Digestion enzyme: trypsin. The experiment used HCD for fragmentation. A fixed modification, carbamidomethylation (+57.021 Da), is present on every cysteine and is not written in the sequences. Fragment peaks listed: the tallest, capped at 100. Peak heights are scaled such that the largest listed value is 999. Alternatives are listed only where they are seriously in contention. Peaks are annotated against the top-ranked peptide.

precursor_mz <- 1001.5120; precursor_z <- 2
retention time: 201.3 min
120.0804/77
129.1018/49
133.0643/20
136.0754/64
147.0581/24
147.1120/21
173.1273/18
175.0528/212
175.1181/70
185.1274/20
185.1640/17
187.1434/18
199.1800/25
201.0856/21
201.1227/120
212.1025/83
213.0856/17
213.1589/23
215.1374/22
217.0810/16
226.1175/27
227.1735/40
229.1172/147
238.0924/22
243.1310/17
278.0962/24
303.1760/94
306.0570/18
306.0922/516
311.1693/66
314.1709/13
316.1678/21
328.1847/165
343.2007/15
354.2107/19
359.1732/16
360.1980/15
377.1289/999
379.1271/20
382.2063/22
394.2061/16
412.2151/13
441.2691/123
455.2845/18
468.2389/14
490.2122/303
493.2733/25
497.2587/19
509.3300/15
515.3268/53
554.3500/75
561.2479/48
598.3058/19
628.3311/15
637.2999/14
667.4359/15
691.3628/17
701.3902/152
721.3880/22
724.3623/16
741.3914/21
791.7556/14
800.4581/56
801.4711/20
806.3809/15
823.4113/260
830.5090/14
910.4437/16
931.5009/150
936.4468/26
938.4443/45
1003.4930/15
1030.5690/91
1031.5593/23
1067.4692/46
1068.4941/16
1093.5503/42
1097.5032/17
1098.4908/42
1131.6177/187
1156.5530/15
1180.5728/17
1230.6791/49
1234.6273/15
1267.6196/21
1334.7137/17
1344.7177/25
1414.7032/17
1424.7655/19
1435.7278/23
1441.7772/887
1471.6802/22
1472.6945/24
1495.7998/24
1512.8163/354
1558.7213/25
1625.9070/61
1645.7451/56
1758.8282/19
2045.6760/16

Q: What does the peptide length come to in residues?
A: It has 19 residues.

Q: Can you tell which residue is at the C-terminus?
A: Arginine [R].

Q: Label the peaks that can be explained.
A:
147.0581 a(1)
173.1273 internal-VT-CO
175.0528 b(1)
175.1181 y(1)
185.1274 internal-AI
185.1640 internal-LV-CO
201.1227 internal-VT
212.1025 internal-PN
213.1589 internal-LV
215.1374 internal-EL-CO
243.1310 internal-EL
278.0962 a(2)
303.1760 y(3)
306.0922 b(2)
311.1693 internal-PNV
316.1678 internal-MAI
377.1289 b(3)
382.2063 internal-APNV
412.2151 internal-PNVT
490.2122 b(4)
515.3268 y(5)
561.2479 b(5)
701.3902 y(7)
721.3880 y(14)^2+
800.4581 y(8)
931.5009 y(9)
1030.5690 y(10)
1131.6177 y(11)
1230.6791 y(12)
1344.7177 y(13)
1441.7772 y(14)
1512.8163 y(15)
1625.9070 y(16)

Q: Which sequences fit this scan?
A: (+43.01)-MMAIAPNVTVMVGELVGAR [99%]

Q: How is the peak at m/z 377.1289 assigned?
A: Peak at m/z 377.1289, assigned b(3): the first 3 residues (MMA), charge 1+.

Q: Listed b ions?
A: b1, b2, b3, b4 and b5.

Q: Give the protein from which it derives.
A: Nucleolar protein 58 (NOP58, Q9Y2X3), residues 279 to 297.